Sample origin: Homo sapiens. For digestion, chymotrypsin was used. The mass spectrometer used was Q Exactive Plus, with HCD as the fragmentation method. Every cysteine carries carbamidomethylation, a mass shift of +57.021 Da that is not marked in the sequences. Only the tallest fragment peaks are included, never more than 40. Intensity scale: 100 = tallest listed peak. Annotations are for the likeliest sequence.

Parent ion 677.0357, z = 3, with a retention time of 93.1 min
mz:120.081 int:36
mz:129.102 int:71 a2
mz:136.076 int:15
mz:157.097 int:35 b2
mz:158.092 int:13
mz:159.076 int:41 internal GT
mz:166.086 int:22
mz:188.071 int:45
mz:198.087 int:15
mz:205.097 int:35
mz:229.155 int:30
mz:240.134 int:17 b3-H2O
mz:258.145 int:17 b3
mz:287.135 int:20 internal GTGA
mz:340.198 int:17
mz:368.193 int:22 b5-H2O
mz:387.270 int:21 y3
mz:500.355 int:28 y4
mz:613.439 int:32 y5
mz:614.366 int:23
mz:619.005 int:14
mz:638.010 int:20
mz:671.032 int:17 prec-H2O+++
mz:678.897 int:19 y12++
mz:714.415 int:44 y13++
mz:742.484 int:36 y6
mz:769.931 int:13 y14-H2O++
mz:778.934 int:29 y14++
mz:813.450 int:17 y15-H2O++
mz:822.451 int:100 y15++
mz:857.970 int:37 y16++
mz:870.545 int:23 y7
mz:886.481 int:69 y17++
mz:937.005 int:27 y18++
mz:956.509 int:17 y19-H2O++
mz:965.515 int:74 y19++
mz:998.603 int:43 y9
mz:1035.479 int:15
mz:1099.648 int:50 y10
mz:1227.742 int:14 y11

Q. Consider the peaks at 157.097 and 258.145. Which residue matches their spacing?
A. A gap of 101.048 fits threonine (T), residue mass 101.048.

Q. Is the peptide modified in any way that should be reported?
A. No, there is none to report.

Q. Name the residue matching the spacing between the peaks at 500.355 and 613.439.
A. The gap is 113.084, which matches leucine or isoleucine (L/I), residue mass 113.084.

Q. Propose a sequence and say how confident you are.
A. VGTGASEAEKTGAQELLRVL [firm, 99%]

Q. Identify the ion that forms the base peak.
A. The ion y15++ accounts for m/z 822.451: the last 15 residues (SEAEKTGAQELLRVL), charge 2+.

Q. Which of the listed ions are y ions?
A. y3, y4, y5, y6, y7, y9, y10, y11, y12, y13, y14, y15, y16, y17, y18 and y19.